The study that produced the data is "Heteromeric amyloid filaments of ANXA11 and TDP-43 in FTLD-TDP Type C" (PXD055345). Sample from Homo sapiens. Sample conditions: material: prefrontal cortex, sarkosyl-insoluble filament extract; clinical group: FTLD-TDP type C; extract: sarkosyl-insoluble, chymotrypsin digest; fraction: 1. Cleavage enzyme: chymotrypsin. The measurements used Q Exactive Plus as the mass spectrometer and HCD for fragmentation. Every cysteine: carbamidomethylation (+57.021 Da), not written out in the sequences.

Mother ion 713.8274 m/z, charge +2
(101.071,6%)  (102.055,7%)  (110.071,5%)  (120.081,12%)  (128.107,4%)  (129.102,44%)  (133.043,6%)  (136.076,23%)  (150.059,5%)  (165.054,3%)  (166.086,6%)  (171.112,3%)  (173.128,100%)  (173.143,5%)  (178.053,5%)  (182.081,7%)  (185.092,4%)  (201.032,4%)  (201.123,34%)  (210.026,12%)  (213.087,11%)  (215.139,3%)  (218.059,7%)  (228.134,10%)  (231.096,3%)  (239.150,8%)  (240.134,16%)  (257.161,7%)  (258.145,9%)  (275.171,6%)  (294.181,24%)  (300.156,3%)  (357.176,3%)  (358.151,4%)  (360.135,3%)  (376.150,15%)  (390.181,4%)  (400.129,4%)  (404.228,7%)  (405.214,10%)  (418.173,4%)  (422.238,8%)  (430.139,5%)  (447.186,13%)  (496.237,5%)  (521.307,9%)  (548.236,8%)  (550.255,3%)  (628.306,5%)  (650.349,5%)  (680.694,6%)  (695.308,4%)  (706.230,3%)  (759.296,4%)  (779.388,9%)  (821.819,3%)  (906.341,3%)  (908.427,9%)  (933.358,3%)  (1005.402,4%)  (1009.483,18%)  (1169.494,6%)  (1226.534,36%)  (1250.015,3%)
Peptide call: SLGCTEEEVQKF
P(correct): 99%
Molecular formula: C60H95N15O23S
Calculated mass: 1425.6446 Da
Error: -3.0 ppm
Backbone bonds with an ion: 10 of 11
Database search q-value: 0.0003
From protein: Transcription termination factor 1, mitochondrial (MTERF1, Q99551)
Residues: 302-313
Protein's organism: Homo sapiens
Observed mass: 1425.640 Da
Residues whose order the peaks leave open: S1-L2
Fragment assignments: Q immonium = 101.071, E immonium = 102.055, F immonium = 120.081, C(cam) immonium = 133.043, y1 = 166.086, internal LG = 171.112, a2 = 173.128, b2 = 201.123, internal TE-H2O = 213.087, internal GC = 218.059, internal VQ = 228.134, internal TE = 231.096, b3-H2O = 240.134, internal QK = 257.161, b3 = 258.145, y2 = 294.181, internal EVQ = 357.176, a4 = 390.181, y3-H2O = 404.228, y3-NH3 = 405.214, b4 = 418.173, y3 = 422.238, y8-H2O++ = 496.237, y4 = 521.307, y5 = 650.349, b7-H2O = 759.296, y6 = 779.388, b8 = 906.341, y7 = 908.427, b9 = 1005.402, y8 = 1009.483, y9 = 1169.494, y10 = 1226.534